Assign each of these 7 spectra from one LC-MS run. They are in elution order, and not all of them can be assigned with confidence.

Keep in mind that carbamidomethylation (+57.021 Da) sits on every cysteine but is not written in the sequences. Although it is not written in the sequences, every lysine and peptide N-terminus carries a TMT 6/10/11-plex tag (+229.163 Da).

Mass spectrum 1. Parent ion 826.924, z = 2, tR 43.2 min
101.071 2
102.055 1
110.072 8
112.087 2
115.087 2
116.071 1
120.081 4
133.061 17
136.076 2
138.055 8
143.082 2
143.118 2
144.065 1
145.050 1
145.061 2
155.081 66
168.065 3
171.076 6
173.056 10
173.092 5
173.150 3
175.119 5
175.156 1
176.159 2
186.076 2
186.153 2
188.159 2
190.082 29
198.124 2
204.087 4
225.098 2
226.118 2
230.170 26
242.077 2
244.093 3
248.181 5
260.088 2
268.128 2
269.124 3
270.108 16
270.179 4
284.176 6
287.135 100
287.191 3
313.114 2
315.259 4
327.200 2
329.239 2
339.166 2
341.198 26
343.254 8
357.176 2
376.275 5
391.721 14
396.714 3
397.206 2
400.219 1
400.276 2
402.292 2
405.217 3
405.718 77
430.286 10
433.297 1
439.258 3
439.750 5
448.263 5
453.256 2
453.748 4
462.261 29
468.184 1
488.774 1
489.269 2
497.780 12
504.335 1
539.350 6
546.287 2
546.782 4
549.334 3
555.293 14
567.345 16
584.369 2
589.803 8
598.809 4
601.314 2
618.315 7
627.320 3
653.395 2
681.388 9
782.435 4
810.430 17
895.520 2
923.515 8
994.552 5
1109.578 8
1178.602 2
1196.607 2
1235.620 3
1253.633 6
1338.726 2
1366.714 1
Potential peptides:
* LSHNELADSGIPGN (99%)
Species: Homo sapiens
Labelled peaks:
ion	m/z
Imm-E	102.055
Imm-H	110.072
y1	133.061
int. SG	145.061
int. PG	155.081
y2-NH3	173.056
y2	190.082
int. SH	225.098
cleaved tag	230.170
int. DSG-H2O	242.077
int. NE	244.093
int. DSG	260.088
y3-H2O	269.124
y3-NH3	270.108
y3	287.135
a1	315.259
int. NEL-H2O	339.166
b1	343.254
int. NEL	357.176
y4	400.219
a2	402.292
b2	430.286
int. SHNE	468.184
b7-H2O^2+	488.774
b7-NH3^2+	489.269
b7^2+	497.780
a3	539.350
b8-H2O^2+	546.287
b8-NH3^2+	546.782
b3-H2O	549.334
b8^2+	555.293
b3	567.345
b9-H2O^2+	589.803
b9^2+	598.809
b10-H2O^2+	618.315
b10^2+	627.320
a4	653.395
b4	681.388
a5	782.435
b5	810.430
a6	895.520
b6	923.515
b7	994.552
b8	1109.578
b9-H2O	1178.602
b9	1196.607
b10-H2O	1235.620
b10	1253.633
a11	1338.726
b11	1366.714

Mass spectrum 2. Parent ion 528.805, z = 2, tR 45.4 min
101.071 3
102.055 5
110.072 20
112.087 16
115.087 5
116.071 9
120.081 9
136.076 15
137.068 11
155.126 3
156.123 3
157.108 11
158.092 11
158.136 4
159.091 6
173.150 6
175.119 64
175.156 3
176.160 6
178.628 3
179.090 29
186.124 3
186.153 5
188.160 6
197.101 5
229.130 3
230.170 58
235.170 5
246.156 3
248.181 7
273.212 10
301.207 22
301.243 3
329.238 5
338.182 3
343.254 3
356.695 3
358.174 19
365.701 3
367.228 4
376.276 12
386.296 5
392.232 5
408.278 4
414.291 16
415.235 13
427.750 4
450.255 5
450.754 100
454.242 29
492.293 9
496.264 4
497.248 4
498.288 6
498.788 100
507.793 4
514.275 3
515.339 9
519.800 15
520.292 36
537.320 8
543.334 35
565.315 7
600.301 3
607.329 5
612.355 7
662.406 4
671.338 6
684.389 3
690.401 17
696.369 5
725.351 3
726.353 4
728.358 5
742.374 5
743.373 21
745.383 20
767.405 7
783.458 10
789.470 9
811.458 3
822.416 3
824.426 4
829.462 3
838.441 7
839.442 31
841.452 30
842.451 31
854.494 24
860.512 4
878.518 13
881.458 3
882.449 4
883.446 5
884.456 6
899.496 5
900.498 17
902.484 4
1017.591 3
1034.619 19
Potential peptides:
* ALEFVAR and a sodium ion in place of a proton (+21.982 Da), position not fixed by the fragments (50%)
Labelled peaks:
ion	m/z
Imm-R-NH3	112.087
Imm-F	120.081
y1-H2O	157.108
y1-NH3	158.092
y1	175.119
y2-NH3	229.130
cleaved tag	230.170
y2	246.156
a1	273.212
b1	301.207
a2	386.296
b2	414.291
y4	492.293
p-H2O^2+	519.800
p-NH3^2+	520.292
a3	537.320
b3	565.315
a5	783.458
b5	811.458

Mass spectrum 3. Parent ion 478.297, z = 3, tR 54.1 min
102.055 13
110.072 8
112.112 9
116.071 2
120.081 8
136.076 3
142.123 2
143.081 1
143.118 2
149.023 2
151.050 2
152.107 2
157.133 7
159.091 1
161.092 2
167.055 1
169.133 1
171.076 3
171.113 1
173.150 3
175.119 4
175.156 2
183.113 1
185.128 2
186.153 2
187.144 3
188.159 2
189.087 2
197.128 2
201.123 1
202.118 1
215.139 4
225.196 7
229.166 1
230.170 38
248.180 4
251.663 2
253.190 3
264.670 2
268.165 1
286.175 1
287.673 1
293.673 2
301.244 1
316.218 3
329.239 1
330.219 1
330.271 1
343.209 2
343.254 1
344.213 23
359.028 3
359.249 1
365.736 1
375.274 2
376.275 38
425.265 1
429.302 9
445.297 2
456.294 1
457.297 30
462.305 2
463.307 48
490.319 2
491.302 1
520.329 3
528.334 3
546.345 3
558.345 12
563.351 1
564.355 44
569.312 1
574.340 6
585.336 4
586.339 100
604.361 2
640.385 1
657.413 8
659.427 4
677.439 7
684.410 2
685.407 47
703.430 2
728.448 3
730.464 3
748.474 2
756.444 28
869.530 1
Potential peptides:
* NLQ[+0.9840]VALTSK (99%)
Species: Homo sapiens
Labelled peaks:
ion	m/z
int. VA-CO	143.118
int. AL-CO	157.133
int. TS-CO	161.092
int. TS-H2O	171.076
int. VA	171.113
int. AL	185.128
int. LT-CO	187.144
int. TS	189.087
int. LT-H2O	197.128
int. LT	215.139
cleaved tag	230.170
int. ALT-H2O	268.165
int. ALT	286.175
a1	316.218
y4-H2O^2+	330.219
b1	344.213
y1-NH3	359.249
y5-H2O^2+	365.736
y1	376.275
a2	429.302
y2-H2O	445.297
b2	457.297
y2	463.307
y3-H2O	546.345
a3	558.345
y3	564.355
b3-NH3	569.312
b3	586.339
a4	657.413
y4-H2O	659.427
y4	677.439
b4	685.407
a5	728.448
y5-H2O	730.464
y5	748.474
b5	756.444
b6	869.530

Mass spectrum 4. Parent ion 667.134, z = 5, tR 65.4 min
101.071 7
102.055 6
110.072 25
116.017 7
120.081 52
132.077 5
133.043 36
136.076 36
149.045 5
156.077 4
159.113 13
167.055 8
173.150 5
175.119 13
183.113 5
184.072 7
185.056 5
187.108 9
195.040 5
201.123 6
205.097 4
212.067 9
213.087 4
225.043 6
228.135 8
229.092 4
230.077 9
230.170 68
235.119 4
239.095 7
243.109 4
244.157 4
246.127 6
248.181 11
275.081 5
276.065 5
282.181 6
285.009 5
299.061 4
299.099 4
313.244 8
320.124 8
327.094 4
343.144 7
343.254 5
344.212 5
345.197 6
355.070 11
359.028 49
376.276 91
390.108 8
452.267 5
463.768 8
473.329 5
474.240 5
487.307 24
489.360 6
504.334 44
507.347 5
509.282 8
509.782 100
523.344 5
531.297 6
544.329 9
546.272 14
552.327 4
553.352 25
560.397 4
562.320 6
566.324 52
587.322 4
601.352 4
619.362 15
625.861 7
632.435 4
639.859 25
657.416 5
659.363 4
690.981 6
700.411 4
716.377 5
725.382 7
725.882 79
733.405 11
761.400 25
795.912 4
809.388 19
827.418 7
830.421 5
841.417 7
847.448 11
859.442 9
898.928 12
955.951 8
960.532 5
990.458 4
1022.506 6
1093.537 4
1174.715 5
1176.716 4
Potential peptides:
* NSDKDIFGDACDNCLSVLNNDQK selected as M+2 (99%)
Species: Homo sapiens
Labelled peaks:
ion	m/z
Imm-Q	101.071
Imm-F	120.081
Imm-C(cam)	133.043
int. SV-CO	159.113
int. LS-H2O	183.113
int. SV	187.108
int. LS	201.123
int. FG	205.097
int. LN	228.135
int. NN	229.092
int. DN	230.077
cleaved tag	230.170
y2-NH3^2+	244.157
int. NC	275.081
int. CD	276.065
int. FGD	320.124
b1	344.212
y1	376.276
int. CDN	390.108
b4^2+	452.267
y2-NH3	487.307
y2	504.334
b5^2+	509.782
b3	546.272
b6^2+	566.324
y3-H2O	601.352
y3	619.362
b7^2+	639.859
b8-H2O^2+	659.363
y4-NH3	716.377
b9^2+	725.882
y4	733.405
b10^2+	761.400
y5-NH3	830.421
b11^2+	841.417
y5	847.448
b12^2+	898.928
b13^2+	955.951
y6	960.532

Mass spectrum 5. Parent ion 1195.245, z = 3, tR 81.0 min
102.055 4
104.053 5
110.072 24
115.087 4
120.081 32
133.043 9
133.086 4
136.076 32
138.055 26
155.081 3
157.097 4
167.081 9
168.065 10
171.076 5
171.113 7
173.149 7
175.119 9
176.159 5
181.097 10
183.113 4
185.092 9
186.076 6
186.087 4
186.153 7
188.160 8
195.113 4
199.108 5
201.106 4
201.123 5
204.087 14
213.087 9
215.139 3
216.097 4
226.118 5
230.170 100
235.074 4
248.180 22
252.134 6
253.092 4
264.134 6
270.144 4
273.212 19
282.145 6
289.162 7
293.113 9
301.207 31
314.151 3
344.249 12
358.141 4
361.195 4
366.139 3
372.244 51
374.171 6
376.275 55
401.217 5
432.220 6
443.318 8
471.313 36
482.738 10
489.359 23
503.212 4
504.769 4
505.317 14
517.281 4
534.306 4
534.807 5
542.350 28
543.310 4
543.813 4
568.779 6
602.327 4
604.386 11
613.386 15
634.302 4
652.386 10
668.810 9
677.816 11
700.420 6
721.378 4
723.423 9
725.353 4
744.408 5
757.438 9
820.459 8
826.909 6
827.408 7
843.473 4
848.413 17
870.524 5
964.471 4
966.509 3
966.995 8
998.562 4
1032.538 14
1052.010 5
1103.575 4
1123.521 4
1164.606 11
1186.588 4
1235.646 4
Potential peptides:
* YRGDQDATMSILDISMM[+15.9949]TGFAPDTDDLK selected as M+2 (45%)
* YRGDQDATMSILDISM[+15.9949]MTGFAPDTDDLK selected as M+2 (40%)
Species: Homo sapiens
Labelled peaks (first sequence):
ion	m/z
Imm-M	104.053
Imm-F	120.081
Imm-Y	136.076
cleaved tag	230.170
b4^2+	361.195
y1	376.275
b6^2+	482.738
y2	489.359
b8^2+	568.779
y3	604.386
b9^2+	634.302
b10-H2O^2+	668.810
b10^2+	677.816
b4	721.378
b11-H2O^2+	725.353
y5	820.459
b13^2+	848.413
b6	964.471
y7	1032.538
y8	1103.575

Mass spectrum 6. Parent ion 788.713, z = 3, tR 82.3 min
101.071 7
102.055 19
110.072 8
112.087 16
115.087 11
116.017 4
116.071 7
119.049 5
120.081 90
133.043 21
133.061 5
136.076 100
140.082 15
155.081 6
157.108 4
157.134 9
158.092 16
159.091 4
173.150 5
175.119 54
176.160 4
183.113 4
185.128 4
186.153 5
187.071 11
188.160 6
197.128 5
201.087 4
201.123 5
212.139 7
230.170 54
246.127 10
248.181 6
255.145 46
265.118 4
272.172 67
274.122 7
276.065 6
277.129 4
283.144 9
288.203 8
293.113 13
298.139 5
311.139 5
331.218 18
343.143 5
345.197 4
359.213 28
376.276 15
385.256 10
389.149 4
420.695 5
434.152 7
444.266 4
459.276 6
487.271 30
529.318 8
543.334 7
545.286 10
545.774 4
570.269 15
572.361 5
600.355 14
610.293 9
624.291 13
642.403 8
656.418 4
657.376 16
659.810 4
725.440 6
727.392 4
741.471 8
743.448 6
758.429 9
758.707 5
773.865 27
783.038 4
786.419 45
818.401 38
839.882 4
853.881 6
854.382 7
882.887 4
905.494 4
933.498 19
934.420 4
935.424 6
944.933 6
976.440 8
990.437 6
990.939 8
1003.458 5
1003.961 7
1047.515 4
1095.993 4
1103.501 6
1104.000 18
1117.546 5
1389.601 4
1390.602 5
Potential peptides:
* EQLGEFYEALDCLCIPR + a sodium ion in place of a proton (+21.982 Da) (site open) (90%)
Species: Homo sapiens
Labelled peaks:
ion	m/z
Imm-Q	101.071
Imm-E	102.055
Imm-R-NH3	112.087
Imm-F	120.081
Imm-C(cam)	133.043
Imm-Y	136.076
y1-H2O	157.108
int. AL-CO	157.134
y1-NH3	158.092
y1	175.119
int. AL	185.128
int. GE	187.071
cleaved tag	230.170
int. CL-CO	246.127
y2-NH3	255.145
y2	272.172
int. CL	274.122
int. DC	276.065
int. FY-CO	283.144
int. FY	311.139
a1	331.218
b1	359.213
y3	385.256
int. LDC	389.149
int. CLC	434.152
a2	459.276
b2	487.271
y4	545.286
a3	572.361
b3	600.355
b4	657.376
a5	758.429
p-NH3^3+	783.038
b5	786.419
y6	818.401
y13^2+	854.382
y14^2+	882.887
y16^2+	1003.458
y16^2+ isotope	1003.961
y9	1117.546

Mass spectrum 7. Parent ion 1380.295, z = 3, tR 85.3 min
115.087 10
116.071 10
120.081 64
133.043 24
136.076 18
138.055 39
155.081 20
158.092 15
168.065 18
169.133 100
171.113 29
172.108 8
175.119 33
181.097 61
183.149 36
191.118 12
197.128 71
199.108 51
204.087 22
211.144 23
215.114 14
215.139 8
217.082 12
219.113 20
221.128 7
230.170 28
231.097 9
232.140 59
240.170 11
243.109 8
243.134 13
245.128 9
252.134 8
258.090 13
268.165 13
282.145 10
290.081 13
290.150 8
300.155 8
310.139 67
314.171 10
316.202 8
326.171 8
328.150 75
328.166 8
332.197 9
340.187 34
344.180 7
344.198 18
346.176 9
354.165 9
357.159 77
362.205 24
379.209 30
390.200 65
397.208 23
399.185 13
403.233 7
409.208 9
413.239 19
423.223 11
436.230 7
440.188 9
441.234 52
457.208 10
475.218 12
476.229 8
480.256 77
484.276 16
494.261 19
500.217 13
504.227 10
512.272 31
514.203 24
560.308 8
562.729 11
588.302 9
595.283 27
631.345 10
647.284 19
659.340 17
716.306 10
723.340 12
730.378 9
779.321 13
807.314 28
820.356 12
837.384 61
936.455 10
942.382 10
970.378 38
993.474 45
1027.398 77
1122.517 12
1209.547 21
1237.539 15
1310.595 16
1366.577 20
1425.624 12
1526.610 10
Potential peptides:
* CPCCYGPLECPVFPTELAFALDTSEGVNQDTFGR selected as M+2 (99%)
Species: Homo sapiens
Labelled peaks:
ion	m/z
Imm-F	120.081
Imm-C(cam)	133.043
Imm-Y	136.076
y1-NH3	158.092
y1	175.119
y2-NH3	215.114
cleaved tag	230.170
y2	232.140
int. GPL	268.165
int. AFA	290.150
int. ALD	300.155
int. PTE-H2O	310.139
int. ELA	314.171
int. TEL-H2O	326.171
int. PTE	328.150
int. FPT-H2O	328.166
int. LAF	332.197
int. PLE	340.187
int. TEL	344.180
int. PVF	344.198
int. FPT	346.176
int. CPV	357.159
a1	362.205
y3	379.209
b1	390.200
int. GPLE	397.208
int. LAFA	403.233
int. PTEL	441.234
int. FPTE	475.218
y4	480.256
int. PLEC	500.217
int. CPVF	504.227
int. PTELA	512.272
y5	595.283
b3	647.284
int. PTELAF	659.340
y6	723.340
a4	779.321
b4	807.314
y7-NH3	820.356
y7	837.384
y8	936.455
a5	942.382
b5	970.378
y9	993.474
b6	1027.398
y10	1122.517
y11	1209.547
b8	1237.539
y12	1310.595
b9	1366.577
y13	1425.624
b10	1526.610

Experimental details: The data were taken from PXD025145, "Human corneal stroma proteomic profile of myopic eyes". Source organism: Homo sapiens. Cross-sectional case-control study comparing the corneal stroma proteome of eyes with low versus high myopia, using lenticules removed during small incision lenticule extraction surgery. Nine eyes per group were pooled into three mixtures per group, labelled with TMT and analysed together in one multiplex split into fractions; key proteins were validated by PRM. Lenticule stroma pooled, SDT lysis, FASP trypsin digestion, TMT labelling (6 channels), high-pH reversed-phase fractionation; nano-LC C18, Q Exactive positive mode, data-dependent top-10 HCD. The proteins underwent trypsin digestion. Data were collected with HCD fragmentation on Q Exactive.